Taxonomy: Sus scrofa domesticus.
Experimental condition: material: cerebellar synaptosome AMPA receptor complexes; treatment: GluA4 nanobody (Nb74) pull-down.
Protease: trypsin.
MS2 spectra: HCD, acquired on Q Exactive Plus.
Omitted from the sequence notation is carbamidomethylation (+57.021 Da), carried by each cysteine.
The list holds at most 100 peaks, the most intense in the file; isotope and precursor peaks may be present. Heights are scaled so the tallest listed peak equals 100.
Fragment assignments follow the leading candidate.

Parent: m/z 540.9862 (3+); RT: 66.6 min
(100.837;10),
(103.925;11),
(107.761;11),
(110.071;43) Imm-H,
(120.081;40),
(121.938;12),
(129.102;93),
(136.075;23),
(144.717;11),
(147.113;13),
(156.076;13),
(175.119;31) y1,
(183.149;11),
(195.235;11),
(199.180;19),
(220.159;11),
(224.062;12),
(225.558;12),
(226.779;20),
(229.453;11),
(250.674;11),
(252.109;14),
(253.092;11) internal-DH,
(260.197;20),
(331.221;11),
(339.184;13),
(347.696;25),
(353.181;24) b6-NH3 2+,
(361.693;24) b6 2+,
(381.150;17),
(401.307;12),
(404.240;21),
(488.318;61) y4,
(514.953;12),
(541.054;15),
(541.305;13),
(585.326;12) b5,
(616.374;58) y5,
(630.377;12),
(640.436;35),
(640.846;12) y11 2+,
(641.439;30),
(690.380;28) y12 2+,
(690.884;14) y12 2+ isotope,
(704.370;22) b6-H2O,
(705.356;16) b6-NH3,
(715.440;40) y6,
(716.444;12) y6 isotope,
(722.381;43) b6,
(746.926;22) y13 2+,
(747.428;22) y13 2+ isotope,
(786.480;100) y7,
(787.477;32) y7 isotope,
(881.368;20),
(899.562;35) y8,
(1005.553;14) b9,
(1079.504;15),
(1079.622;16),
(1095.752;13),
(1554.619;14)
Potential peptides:
1) KLVEDHLAVQSLIR (almost certain, 99%)
Chemical formula: C72H125N21O21
Neutral mass: 1619.937 Da
Order not shown by the fragments: E4-D5, S11-I13